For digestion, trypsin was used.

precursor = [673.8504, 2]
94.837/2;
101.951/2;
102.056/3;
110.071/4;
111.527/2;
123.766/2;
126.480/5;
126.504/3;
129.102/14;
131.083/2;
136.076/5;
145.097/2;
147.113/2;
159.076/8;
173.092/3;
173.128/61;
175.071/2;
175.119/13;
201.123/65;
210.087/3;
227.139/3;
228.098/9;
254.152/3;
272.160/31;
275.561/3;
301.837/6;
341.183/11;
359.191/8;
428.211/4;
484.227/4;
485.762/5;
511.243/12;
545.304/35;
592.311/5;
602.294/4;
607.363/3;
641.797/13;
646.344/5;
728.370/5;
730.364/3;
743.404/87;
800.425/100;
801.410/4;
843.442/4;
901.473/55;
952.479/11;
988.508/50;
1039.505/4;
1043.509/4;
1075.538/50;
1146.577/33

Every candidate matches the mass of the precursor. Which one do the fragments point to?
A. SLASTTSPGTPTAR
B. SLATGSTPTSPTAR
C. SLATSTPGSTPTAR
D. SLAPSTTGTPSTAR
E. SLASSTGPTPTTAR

E, which is SLASSTGPTPTTAR. A count of matched b and y ions gives 8 for A, 5 for B, 6 for C, 5 for D and 11 for E.

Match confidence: confident, 99%
Fragment assignments: 131.08: AS-CO internal | 145.10: TA-CO internal | 159.08: AS internal | 173.09: TA internal | 173.13: a2 | 175.07: SS internal | 175.12: y1 | 201.12: b2 | 254.15: b3-H2O | 272.16: b3 | 341.18: b4-H2O | 359.19: b4 | 428.21: b5-H2O | 545.30: y5 | 743.40: y7 | 800.43: y8 | 901.47: y9 | 988.51: y10 | 1075.54: y11 | 1146.58: y12